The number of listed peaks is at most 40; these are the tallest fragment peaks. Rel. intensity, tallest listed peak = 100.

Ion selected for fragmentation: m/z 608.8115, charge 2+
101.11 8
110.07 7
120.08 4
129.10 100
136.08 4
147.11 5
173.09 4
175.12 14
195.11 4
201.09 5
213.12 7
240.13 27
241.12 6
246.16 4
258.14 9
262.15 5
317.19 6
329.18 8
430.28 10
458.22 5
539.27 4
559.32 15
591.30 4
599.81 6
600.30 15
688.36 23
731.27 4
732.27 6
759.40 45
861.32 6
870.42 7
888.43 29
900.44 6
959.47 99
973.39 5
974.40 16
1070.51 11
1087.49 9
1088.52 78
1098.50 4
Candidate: KEAEAEEIAAR
Confidence: 99%
Modified residues: none
Error: -0.9 ppm
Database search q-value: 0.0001
Organism: Vibrio cholerae
Precursor neutral mass: 1215.608 Da
Order not fixed by the main ion series: none
Explained peaks:
101.11 8 a1
110.07 7 none
120.08 4 none
129.10 100 none
136.08 4 none
147.11 5 none
173.09 4 internal EA-CO
175.12 14 y1
195.11 4 none
201.09 5 internal EA
213.12 7 none
240.13 27 b2-H2O
241.12 6 b2-NH3
246.16 4 y2
258.14 9 b2
262.15 5 none
317.19 6 y3
329.18 8 b3
430.28 10 y4
458.22 5 b4
539.27 4 none
559.32 15 y5
591.30 4 none
599.81 6 precursor-H2O²⁺
600.30 15 precursor-NH3²⁺
688.36 23 y6
731.27 4 none
732.27 6 none
759.40 45 y7
861.32 6 none
870.42 7 y8-H2O
888.43 29 y8
900.44 6 none
959.47 99 y9
973.39 5 none
974.40 16 none
1070.51 11 y10-H2O
1087.49 9 none
1088.52 78 y10
1098.50 4 none

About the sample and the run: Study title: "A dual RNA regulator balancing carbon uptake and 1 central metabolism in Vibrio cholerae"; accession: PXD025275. The biological source of the sample is Vibrio cholerae O1 biovar El Tor str. N16961. Recorded for this sample: material: cell lysate immunoprecipitate; genotype: wild type with SPA-tagged vcdP over-expression plasmid; treatment: anti-FLAG pull-down; medium: LB; time: mid-log phase. The protease used was trypsin. Run on Q Exactive Plus, fragmented with HCD.